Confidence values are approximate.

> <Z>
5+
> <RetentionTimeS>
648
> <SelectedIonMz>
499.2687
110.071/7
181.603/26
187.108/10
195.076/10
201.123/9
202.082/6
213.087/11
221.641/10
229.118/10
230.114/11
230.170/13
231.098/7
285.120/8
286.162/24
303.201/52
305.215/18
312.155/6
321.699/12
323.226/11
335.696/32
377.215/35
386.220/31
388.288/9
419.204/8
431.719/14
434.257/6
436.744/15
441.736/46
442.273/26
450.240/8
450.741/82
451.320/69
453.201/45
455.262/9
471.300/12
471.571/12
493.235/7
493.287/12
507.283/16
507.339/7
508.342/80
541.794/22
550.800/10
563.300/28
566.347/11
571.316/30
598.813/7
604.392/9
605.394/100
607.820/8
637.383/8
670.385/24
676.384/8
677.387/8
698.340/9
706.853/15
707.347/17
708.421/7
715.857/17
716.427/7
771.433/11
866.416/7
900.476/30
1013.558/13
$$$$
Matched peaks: [(451.320, "y(1)"), (508.342, "y(2)"), (605.394, "y(3)"), (303.201, "y(3)++"), (442.273, "b(1)"), (221.641, "b(1)++"), (571.316, "b(2)"), (286.162, "b(2)++"), (670.385, "b(3)"), (335.696, "b(3)++"), (771.433, "b(4)"), (386.220, "b(4)++"), (900.476, "b(5)"), (450.741, "b(5)++"), (1013.558, "b(6)"), (507.283, "b(6)++"), (550.800, "b(7)++"), (607.820, "b(8)++"), (715.857, "b(10)++"), (716.427, "y(4)-NH3"), (377.215, "b(4)-H2O++"), (441.736, "b(5)-H2O++"), (541.794, "b(7)-H2O++"), (598.813, "b(8)-H2O++"), (706.853, "b(10)-H2O++"), (707.347, "b(10)-NH3++"), (201.123, "internal-VT"), (202.082, "internal-SN"), (213.087, "internal-TE-H2O"), (229.118, "internal-EV"), (230.114, "internal-TQ"), (231.098, "internal-TE"), (110.071, "immonium H"), (305.215, "tag ion")]
Peptide matches: {"(tmtpro)-HEVTEISNTDVETQPGK(tmtpro)": "99%"}
Molecular formula: C94[13C]14H176N24[15N]4O38
Precursor mass error: +0.8 ppm
From protein: AHNAK nucleoprotein (Ahnak, E9Q616)
Location: 188-204
Protein's organism: Mus musculus
Residues whose order the peaks leave open: T9-D10, V11-Q14

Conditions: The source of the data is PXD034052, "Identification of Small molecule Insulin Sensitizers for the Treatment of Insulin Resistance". The material is from Mus musculus. Enzyme: trypsin. Recorded with HCD fragmentation (instrument: Orbitrap Eclipse).